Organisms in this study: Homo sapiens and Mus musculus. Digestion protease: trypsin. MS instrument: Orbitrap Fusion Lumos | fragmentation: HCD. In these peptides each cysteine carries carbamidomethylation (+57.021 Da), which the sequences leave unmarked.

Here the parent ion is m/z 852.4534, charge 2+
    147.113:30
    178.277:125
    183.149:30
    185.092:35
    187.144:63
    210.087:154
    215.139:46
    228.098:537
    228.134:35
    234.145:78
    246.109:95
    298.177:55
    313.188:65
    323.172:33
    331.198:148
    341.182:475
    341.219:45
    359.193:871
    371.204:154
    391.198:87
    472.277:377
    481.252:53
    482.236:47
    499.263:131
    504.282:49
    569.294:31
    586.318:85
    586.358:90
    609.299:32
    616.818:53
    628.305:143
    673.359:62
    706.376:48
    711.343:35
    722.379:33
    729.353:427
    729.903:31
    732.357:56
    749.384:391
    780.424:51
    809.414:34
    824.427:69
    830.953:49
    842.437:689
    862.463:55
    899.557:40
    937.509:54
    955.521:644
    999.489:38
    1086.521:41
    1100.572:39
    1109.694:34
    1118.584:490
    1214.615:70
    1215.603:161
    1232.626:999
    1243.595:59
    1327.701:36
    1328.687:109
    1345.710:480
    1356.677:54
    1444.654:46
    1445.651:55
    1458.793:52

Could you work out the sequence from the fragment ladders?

A neutral mass of 1702.892 Da follows from the precursor at m/z 852.4534 with charge 2+.

y ladder, starting at 19.018 for water plus a proton, read from the C-terminus:
y1 147.113: +128.095 = K
y2 234.145: +87.032 = S
y3 371.204: +137.059 = H
y4 499.263: +128.059 = Q
y5 628.305: +129.042 = E
y6 729.353: +101.048 = T
y7 842.437: +113.084 = L/I
y8 955.521: +113.084 = L/I
y9 1118.584: +163.063 = Y
y10 1232.626: +114.042 = N
y11 1345.710: +113.084 = L/I
y12 1458.793: +113.083 = L/I
From the last y ion up to MH+: 245.11 = a gap, left open

b-ion series, N-terminus onward, starting at 1.007 (a proton):
b2 246.109: +245.102 = a gap that could be M + N
b3 359.193: +113.084 = L/I
b4 472.277: +113.084 = L/I
b5 586.318: +114.041 = N
b6 749.384: +163.066 = Y
b7 862.463: +113.079 = L/I

Together the steps give [245.102 Da]LLNYLLTEQHSK, with each open stretch written as its mass. Leu and Ile weigh the same, so both are written L.

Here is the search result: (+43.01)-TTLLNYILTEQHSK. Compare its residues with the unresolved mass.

- (+43.01)-TT: calculated 245.101, observed 245.102
Total: 1702.889 Da calculated, 1702.892 Da from the precursor.

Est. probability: 0.90
Fragment ions:
1232.626 → y10
359.193 → b3
842.437 → y7
955.521 → y8
228.098 → b2-H2O
1118.584 → y9
1345.710 → y11
341.182 → b3-H2O
729.353 → y6
749.384 → b6
472.277 → b4
1215.603 → y10-NH3
371.204 → y3
331.198 → a3
628.305 → y5
499.263 → y4
1328.687 → y11-NH3
246.109 → b2
391.198 → internal LNY
586.318 → b5
234.145 → y2
1214.615 → y10-H2O
824.427 → y7-H2O
187.144 → internal TL-CO
673.359 → y11++
732.357 → b6-NH3
862.463 → b7
937.509 → y8-H2O
481.252 → y4-H2O
616.818 → y10++
1458.793 → y12
780.424 → y13++
504.282 → internal LLNY
482.236 → y4-NH3
215.139 → internal TL
341.219 → internal LLN
1100.572 → y9-H2O
1327.701 → y11-H2O
228.134 → internal LN
711.343 → y6-H2O
569.294 → b5-NH3
729.903 → y12++
147.113 → y1